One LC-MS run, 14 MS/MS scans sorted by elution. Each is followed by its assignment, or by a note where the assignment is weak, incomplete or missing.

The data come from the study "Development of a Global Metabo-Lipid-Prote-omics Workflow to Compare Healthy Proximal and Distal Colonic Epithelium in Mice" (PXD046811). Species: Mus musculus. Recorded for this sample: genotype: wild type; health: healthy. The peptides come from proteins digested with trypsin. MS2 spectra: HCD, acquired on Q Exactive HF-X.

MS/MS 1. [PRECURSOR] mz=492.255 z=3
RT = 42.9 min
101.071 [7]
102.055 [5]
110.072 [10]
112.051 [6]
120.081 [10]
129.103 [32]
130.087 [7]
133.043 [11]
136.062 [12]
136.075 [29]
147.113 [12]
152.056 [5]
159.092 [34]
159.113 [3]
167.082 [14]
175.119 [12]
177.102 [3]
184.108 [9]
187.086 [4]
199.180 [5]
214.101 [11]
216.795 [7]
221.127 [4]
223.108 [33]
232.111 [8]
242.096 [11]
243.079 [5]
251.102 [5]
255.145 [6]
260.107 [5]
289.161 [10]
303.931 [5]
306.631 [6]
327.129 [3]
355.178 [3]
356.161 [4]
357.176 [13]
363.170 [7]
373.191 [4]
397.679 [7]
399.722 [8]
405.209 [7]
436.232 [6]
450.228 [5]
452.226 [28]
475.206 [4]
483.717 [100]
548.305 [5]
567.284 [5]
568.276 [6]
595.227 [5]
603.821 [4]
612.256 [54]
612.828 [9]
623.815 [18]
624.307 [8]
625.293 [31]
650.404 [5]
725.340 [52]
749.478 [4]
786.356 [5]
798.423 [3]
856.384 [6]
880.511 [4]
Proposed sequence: SYESQMVIRPHK (99%)
Formula: C64H103N19O19S; Intensity explained: 23%; Bond coverage: 6 of 11; Protein match: StAR-related lipid transfer protein 7, mitochondrial (Stard7, Q8R1R3); Location: 269-280
Fragment ions: a2 at 223.108; y1-H2O at 129.103; immonium Y at 136.075; y1 at 147.113; immonium H at 110.072; y10 2+ at 612.828; immonium Q at 101.071; y1-NH3 at 130.087; y5 at 650.404; y9 2+ at 548.305; b2 at 251.102; immonium E at 102.055; b5 at 595.227; y10-H2O 2+ at 603.821; y7 at 880.511; y6 at 749.478
Further peaks fit a co-eluting peptide: QMLC(cam)YNR, charge 2, m/z 492.72; its peaks: y1 at 175.119; b2 at 260.107; y2 at 289.161; b3 at 373.191; y3 at 452.226; y4 at 612.256; y5 at 725.340

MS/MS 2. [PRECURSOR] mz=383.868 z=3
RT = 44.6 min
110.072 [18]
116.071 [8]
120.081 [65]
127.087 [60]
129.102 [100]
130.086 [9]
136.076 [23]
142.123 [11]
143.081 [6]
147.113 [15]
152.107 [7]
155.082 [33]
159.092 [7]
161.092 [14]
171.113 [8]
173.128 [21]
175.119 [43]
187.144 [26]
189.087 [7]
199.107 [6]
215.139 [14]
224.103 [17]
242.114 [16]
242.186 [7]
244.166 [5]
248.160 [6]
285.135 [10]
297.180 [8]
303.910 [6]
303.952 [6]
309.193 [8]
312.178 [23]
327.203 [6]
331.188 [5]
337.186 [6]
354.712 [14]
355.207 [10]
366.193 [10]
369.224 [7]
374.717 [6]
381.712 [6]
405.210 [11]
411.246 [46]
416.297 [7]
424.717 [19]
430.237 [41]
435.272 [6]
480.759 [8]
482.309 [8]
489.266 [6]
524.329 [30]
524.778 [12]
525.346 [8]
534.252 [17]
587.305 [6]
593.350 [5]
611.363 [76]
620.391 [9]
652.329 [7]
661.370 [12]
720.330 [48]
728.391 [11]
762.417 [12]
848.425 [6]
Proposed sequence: TSLKWETER (99%)
Formula: C50H80N14O17; Intensity explained: 17%; Bond coverage: 7 of 8; Protein match: Vacuolar-sorting protein SNF8 (Snf8, Q9CZ28); Location: 200-208
Fragment ions: y5 at 720.330; y1 at 175.119; y6 2+ at 424.717; y4 at 534.252; a2 at 161.092; y8 2+ at 524.778; y3 at 405.210; b2 at 189.087; immonium W at 159.092; y6 at 848.425

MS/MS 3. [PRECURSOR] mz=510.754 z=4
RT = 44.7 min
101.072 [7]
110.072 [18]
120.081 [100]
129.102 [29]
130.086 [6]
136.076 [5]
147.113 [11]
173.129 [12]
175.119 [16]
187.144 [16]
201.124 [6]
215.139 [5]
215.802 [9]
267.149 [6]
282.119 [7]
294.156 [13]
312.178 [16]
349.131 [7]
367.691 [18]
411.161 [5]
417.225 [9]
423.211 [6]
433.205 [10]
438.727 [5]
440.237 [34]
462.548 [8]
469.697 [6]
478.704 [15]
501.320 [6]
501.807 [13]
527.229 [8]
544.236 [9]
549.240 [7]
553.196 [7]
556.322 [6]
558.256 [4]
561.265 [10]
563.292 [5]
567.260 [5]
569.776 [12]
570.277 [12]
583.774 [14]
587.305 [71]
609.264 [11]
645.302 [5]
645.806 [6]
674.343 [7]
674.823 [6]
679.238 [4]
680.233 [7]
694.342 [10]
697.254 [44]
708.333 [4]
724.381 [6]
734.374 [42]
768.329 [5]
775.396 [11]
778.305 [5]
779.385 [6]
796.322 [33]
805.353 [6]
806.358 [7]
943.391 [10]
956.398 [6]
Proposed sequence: ERHQC(cam)TSGPIVTLQGNDK (99%)
Formula: C83H138N28O30S; Intensity explained: 21%; Bond coverage: 9 of 17; Protein match: Synaptopodin-2 (Synpo2, Q91YE8); Location: 200-217
Fragment ions: y1-H2O at 129.102; immonium H at 110.072; b8 2+ at 478.704; b10 2+ at 583.774; y1 at 147.113; y7 at 775.396; y5 at 561.265; y4 at 433.205; y5-NH3 at 544.236; b9 2+ at 527.229; y6 at 674.343; immonium Q at 101.072; b8-H2O 2+ at 469.697; y1-NH3 at 130.086; b12-H2O 2+ at 674.823; b3 at 423.211; b8 at 956.398

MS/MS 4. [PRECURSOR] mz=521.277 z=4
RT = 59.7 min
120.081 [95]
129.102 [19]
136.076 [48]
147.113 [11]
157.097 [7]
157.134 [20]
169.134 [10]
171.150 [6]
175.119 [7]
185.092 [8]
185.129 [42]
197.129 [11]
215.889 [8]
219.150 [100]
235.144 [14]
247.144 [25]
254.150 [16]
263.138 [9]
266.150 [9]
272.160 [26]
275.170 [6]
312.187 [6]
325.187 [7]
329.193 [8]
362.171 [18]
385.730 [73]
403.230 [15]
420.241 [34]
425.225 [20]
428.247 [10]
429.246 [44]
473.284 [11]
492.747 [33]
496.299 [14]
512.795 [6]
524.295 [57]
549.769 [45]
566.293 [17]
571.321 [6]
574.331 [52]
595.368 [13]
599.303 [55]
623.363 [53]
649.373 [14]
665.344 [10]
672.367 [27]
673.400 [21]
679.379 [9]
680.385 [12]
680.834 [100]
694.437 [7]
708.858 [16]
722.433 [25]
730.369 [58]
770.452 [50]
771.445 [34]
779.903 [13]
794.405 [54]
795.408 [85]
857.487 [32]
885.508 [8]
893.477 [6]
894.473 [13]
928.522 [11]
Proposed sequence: RNPGVVVYVNPRPC(cam)AMPR (90%)
Formula: C90H148N30O23S2; Intensity explained: 34%; Bond coverage: 8 of 17; Protein match: Large ribosomal subunit protein mL43 (Mrpl43, Q99N89); Location: 57-74
Fragment ions: y11 2+ at 680.834; y12 2+ at 730.369; b5 at 524.295; y10 2+ at 599.303; b6 at 623.363; immonium Y at 136.076; y9 2+ at 549.769; y8 2+ at 492.747; b7 at 722.433; b4 at 425.225; int PGV at 254.150; a5 at 496.299; y13 2+ at 779.903; a6 at 595.368; a7 at 694.437; y1 at 175.119; b6 2+ at 312.187
Further peaks fit a co-eluting peptide: FVDLYGAQK, charge 2, m/z 520.77; its peaks: y1 at 147.113; b2 at 247.144; y2 at 275.170; b3 at 362.171; y4 at 403.230; y5 at 566.293; y6 at 679.379; y7 at 794.405; y8 at 893.477

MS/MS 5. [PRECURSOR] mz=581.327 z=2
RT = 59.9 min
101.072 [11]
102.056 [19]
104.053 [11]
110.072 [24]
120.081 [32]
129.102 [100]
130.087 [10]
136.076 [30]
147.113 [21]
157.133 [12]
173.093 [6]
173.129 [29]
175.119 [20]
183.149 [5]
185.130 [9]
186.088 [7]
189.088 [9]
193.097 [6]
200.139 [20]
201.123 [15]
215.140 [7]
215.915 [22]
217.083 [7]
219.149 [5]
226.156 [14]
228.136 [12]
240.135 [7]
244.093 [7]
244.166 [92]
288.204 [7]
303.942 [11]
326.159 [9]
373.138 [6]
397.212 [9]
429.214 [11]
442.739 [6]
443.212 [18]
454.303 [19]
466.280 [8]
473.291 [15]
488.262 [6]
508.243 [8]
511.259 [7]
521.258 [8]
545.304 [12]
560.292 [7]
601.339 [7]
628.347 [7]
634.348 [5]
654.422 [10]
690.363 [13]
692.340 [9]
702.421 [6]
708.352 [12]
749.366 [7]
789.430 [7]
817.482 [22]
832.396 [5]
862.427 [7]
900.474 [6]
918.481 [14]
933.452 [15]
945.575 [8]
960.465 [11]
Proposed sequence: SEKYSIPIPK (99%)
Formula: C54H88N12O16; Intensity explained: 46%; Bond coverage: 6 of 9
Fragment ions: y1-H2O at 129.102; y2 at 244.166; immonium Y at 136.076; y7 at 817.482; y1 at 147.113; immonium E at 102.056; y4 at 454.303; y8 2+ at 473.291; y2-H2O at 226.156; b8 at 918.481; b6 at 708.352; y1-NH3 at 130.087; y6 at 654.422; a2 at 189.088; b4 at 508.243; y8 at 945.575; b2 at 217.083; b8-H2O at 900.474

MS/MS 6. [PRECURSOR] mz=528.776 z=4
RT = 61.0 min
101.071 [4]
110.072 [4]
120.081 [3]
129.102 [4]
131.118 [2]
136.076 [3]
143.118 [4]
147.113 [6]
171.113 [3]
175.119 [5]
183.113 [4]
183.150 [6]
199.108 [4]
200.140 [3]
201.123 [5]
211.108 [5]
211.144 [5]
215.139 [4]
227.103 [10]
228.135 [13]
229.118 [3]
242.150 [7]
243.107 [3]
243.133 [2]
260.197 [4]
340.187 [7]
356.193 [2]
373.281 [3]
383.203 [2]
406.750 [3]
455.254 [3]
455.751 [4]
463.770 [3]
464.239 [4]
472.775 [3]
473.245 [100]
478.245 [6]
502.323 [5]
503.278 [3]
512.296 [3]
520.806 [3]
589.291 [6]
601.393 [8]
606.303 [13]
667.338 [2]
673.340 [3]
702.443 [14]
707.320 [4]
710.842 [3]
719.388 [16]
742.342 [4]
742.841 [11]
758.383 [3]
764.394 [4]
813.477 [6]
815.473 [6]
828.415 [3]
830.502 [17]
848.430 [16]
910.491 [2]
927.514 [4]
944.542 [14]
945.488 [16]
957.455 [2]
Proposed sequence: LEAYHTQTTPLVEYYRK (60%); or other (40%)
Fragment ions: y1 at 147.113; immonium Q at 101.071; y1-H2O at 129.102; immonium H at 110.072; a2 at 215.139; immonium Y at 136.076; y5 at 758.383; b2 at 243.133
Further peaks fit a co-eluting peptide: INQTVEILK, charge 2, m/z 529.32; its peaks: b2 at 228.135; y2 at 260.197; b3 at 356.193; y3 at 373.281; y4 at 502.323; y5 at 601.393; y6 at 702.443; y7 at 830.502; y8 at 944.542

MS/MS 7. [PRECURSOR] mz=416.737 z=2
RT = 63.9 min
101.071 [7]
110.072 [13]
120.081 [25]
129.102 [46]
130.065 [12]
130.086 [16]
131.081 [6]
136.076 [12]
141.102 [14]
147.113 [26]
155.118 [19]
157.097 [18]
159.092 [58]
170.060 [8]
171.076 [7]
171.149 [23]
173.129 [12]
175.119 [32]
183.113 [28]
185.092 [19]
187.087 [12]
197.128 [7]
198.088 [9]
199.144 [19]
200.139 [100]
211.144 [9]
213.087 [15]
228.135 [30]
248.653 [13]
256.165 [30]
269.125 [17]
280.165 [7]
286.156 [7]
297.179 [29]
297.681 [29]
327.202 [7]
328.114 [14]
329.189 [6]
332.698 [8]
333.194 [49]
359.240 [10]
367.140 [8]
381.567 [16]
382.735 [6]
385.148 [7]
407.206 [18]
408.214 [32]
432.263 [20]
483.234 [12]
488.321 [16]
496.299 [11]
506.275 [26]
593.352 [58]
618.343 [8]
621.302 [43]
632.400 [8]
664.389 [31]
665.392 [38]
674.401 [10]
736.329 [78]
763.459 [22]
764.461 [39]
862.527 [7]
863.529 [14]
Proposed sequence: ASWTLVR (90%)
Formula: C38H61N11O10; Intensity explained: 10%; Bond coverage: 3 of 6; Protein match: BCAS3 microtubule associated cell migration factor (Bcas3, Q8CCN5); Location: 652-658
Fragment ions: immonium W at 159.092; y1 at 175.119; y4 at 488.321; y5 at 674.401; y5-NH3 2+ at 329.189; a2 at 131.081
Further peaks fit a co-eluting peptide: NLGVVVAPHALR, charge 3, m/z 415.92; its peaks: b2 at 228.135; y3 at 359.240; y4 at 496.299; y5 at 593.352; y6 at 664.389; y7 at 763.459; y8 at 862.527

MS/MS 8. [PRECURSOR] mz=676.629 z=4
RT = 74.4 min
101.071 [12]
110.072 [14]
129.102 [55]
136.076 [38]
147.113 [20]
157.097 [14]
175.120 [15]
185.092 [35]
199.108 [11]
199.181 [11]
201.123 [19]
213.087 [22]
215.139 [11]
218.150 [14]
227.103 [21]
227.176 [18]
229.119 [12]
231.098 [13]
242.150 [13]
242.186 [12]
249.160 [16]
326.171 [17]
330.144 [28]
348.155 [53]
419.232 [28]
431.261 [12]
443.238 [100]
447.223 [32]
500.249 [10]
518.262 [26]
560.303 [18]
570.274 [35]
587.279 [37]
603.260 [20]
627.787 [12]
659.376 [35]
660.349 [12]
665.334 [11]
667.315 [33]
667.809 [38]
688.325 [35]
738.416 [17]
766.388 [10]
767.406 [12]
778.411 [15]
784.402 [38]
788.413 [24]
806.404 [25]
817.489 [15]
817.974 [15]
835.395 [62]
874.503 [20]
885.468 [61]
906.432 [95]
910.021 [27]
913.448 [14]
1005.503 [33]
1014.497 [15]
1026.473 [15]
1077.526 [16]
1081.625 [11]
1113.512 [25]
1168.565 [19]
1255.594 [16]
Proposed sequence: LKKPDVDITAPKVDINAPEVEVQGK (90%)
Formula: C120H203N31O39; Intensity explained: 27%; Bond coverage: 9 of 24; Protein match: AHNAK nucleoprotein (Ahnak, E9Q616); Location: 3101-3125
Fragment ions: y8 2+ at 443.238; y8 at 885.468; y1-H2O at 129.102; y6 at 659.376; b17 2+ at 910.021; y7 at 788.413; y1 at 147.113; b16 2+ at 874.503; y5 at 560.303; int PEV at 326.171; b2 at 242.186; immonium Q at 101.071; y4 at 431.261; b10 at 1081.625

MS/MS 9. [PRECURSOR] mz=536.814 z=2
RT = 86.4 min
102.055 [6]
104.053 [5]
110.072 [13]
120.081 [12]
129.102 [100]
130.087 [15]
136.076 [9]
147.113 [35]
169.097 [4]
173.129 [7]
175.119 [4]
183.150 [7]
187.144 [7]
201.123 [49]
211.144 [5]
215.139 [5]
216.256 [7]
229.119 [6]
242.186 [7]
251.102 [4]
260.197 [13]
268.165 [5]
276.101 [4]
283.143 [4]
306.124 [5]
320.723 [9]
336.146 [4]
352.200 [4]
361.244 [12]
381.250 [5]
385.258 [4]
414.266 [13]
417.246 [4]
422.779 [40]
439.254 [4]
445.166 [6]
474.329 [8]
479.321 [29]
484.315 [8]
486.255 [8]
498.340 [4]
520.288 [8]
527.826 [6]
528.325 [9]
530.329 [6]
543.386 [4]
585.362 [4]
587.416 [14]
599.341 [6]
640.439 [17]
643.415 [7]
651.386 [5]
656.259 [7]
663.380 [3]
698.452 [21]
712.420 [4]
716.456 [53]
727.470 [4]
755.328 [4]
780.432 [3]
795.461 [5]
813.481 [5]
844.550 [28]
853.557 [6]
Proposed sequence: MGSVSLIPLR (75%); or other (25%)
Fragment ions: y6 at 698.452; immonium M at 104.053; y4 at 498.340; y1 at 175.119; y3 at 385.258; b3 at 276.101
Further peaks fit a co-eluting peptide: DLKEILTLK, charge 2, m/z 536.83; its peaks: y1 at 147.113; b2 at 229.119; y2 at 260.197; y3 at 361.244; y4 at 474.329; b4 at 486.255; y5 at 587.416; b5 at 599.341; b6 at 712.420; y6 at 716.456; y7 at 844.550

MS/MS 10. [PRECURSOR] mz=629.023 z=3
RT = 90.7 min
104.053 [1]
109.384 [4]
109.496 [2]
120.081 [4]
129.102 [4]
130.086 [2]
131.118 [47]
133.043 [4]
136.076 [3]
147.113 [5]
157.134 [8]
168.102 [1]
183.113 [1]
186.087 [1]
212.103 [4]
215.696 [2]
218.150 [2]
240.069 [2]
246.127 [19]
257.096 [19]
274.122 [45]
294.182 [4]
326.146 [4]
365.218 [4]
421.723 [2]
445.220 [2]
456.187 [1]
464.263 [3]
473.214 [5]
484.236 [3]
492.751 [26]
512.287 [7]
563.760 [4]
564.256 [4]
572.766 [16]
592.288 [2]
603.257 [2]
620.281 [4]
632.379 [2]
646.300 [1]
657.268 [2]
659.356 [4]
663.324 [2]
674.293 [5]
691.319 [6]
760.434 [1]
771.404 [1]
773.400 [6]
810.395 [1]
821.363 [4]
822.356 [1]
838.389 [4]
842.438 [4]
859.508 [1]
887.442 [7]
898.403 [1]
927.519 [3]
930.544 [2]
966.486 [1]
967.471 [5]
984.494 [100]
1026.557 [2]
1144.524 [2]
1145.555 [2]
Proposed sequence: GSRVEIEAIAVQGPFIKA (90%)
Formula: C85H141N23O25; Intensity explained: 5%; Bond coverage: 7 of 17; Protein match: 2-iminobutanoate/2-iminopropanoate deaminase (Rida, P52760); Location: 118-135
Fragment ions: b8 at 842.438; immonium F at 120.081; y2 at 218.150; y6 at 632.379; b10 at 1026.557; y9 at 930.544; b8 2+ at 421.723; y8 at 859.508; b7 at 771.404; y7 at 760.434
Further peaks fit a co-eluting peptide: IC(cam)PNNFFAFK, charge 2, m/z 629.31; its peaks: y1 at 147.113; b2 at 274.122; y2 at 294.182; y3 at 365.218; y4 at 512.287; y5 at 659.356; y6 at 773.400; y7 at 887.442; y8 at 984.494; y9 at 1144.524

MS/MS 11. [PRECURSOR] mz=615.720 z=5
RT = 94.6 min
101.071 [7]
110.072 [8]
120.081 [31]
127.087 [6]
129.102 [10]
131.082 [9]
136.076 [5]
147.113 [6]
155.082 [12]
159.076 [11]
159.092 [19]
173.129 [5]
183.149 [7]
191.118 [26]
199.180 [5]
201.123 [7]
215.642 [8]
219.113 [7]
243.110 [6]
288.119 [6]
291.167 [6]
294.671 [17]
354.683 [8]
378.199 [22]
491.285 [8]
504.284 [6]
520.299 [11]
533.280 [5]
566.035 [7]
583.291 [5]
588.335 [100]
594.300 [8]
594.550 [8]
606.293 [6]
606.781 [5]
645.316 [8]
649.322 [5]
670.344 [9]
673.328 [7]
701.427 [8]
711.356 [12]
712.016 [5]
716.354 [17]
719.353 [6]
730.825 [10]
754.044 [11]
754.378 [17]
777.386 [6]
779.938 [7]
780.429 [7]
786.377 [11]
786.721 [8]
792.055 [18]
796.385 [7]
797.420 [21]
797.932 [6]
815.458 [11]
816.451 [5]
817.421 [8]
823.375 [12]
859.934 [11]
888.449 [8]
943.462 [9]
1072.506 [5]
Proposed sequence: AFGHHSVSLLDGGFRHWLNQNLPISSGK (90%)
Formula: C139H208N42O38; Intensity explained: 57%; Bond coverage: 11 of 27; Protein match: 3-mercaptopyruvate sulfurtransferase (Mpst, Q99J99); Location: 119-146
Fragment ions: y6 at 588.335; immonium F at 120.081; a2 at 191.118; y4 at 378.199; immonium W at 159.092; b21 3+ at 792.055; b20 3+ isotope at 754.378; y6 2+ at 294.671; b19 3+ at 711.356; b8 at 823.375; y8 at 815.458; b20 3+ at 754.044; b16 2+ at 859.934; y1-H2O at 129.102; y12-NH3 2+ at 670.344; y5 at 491.285; immonium H at 110.072; y7 at 701.427; b2 at 219.113; int SL at 201.123; immonium Q at 101.071; y1 at 147.113; y3 at 291.167; int NQ at 243.110; y14-H2O 2+ at 816.451; int SL-CO at 173.129

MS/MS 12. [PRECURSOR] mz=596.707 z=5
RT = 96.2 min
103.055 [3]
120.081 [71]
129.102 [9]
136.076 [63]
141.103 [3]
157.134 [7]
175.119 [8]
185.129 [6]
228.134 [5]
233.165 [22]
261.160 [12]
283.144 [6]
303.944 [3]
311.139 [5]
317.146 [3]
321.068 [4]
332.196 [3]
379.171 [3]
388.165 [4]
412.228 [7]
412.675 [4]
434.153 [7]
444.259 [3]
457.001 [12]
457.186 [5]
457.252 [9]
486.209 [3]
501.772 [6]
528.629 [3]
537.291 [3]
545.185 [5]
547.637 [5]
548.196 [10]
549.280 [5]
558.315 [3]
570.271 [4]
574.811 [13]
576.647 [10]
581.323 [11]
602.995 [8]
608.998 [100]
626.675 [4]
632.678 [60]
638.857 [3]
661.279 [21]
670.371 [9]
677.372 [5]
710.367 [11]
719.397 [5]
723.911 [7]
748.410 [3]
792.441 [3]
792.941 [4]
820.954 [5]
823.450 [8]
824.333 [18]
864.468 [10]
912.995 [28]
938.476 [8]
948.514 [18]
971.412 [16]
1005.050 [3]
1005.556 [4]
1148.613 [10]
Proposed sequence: VQC(cam)C(cam)LYFIAPSGHGLKPLDIEFMKR (99%)
Formula: C135H211N35O35S3; Intensity explained: 84%; Bond coverage: 19 of 24; Protein match: Septin-7 (Septin7, O55131); Location: 157-181
Fragment ions: y16 3+ at 608.998; immonium F at 120.081; immonium Y at 136.076; y17 3+ at 632.678; y16 2+ at 912.995; int FI-CO at 233.165; b5 at 661.279; y17 2+ at 948.514; b7 at 971.412; y9 2+ at 574.811; int FI at 261.160; y4 at 581.323; y5 at 710.367; b4 at 548.196; y15 2+ at 864.468; y15 3+ at 576.647; y9 at 1148.613; y18 3+ at 670.371; y1 at 175.119; y6 at 823.450; y7 at 938.476; int IA-CO at 157.134; y12 2+ at 723.911; int C(cam)C(cam)L at 434.153; y6 2+ at 412.228; int YF-CO at 283.144; int IA at 185.129; b2 at 228.134; y19 3+ at 719.397; int YF at 311.139; int PSGHGL at 549.280; y14 3+ at 547.637; y14 2+ at 820.954; y18 2+ isotope at 1005.556; int C(cam)C(cam) at 321.068; b3 at 388.165; y13 2+ isotope at 792.941; y13 3+ at 528.629; int FIA at 332.196; y13 2+ at 792.441; y18 2+ at 1005.050; y10 2+ at 638.857; int PSGH at 379.171

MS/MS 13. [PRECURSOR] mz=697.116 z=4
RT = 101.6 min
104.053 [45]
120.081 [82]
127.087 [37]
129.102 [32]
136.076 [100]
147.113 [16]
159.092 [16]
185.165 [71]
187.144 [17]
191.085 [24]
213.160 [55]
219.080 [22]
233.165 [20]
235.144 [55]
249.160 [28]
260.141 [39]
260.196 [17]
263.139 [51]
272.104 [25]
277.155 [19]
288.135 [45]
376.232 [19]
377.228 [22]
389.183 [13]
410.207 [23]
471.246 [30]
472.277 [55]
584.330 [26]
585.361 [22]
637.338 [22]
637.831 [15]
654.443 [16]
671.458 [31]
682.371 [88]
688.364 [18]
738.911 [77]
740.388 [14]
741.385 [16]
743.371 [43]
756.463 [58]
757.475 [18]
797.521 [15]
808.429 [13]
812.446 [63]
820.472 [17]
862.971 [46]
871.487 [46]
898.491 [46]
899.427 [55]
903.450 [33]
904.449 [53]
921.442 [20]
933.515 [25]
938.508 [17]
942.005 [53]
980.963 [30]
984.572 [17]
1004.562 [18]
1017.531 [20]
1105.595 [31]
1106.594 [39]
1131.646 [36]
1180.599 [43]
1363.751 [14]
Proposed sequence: KAEADRIVFENPDPSDGFVLIPDLK (90%)
Formula: C126H197N31O40; Intensity explained: 16%; Bond coverage: 8 of 24; Protein match: m7GpppX diphosphatase (Dcps, Q9DAR7); Location: 182-206
Fragment ions: immonium F at 120.081; y4 at 472.277; b13 2+ at 743.371; y1-H2O at 129.102; b11 2+ at 637.338; y5 at 585.361; b17 2+ at 921.442; y2 at 260.196; y9-NH3 at 984.572; y1 at 147.113; y7 at 797.521

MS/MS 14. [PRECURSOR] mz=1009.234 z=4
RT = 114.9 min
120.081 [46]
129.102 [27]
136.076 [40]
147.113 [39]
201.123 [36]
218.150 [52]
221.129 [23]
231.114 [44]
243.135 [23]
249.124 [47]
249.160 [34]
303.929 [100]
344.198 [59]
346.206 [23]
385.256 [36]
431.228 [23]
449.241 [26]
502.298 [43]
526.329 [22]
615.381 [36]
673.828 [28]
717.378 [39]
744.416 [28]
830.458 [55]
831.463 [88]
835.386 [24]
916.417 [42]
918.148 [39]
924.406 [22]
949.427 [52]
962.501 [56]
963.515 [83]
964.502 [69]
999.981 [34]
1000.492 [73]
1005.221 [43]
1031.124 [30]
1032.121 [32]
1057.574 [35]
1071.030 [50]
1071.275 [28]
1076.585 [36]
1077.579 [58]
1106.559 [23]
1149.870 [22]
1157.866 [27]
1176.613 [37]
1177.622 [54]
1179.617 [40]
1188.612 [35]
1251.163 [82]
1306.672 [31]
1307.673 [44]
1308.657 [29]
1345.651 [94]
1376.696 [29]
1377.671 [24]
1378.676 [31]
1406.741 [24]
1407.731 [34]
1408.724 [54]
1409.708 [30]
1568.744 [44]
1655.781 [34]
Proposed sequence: LLAEHGGGMDSLTHAGQRPC(cam)DLADEDVMNLLEELAQK (60%); or other (40%)
Fragment ions: y7 at 830.458; b27 3+ at 949.427; b26 3+ at 916.417; y6 at 717.378; y1 at 147.113; y10 at 1188.612; y9 at 1057.574; b29 3+ at 1031.124; y1-H2O at 129.102; y3 at 346.206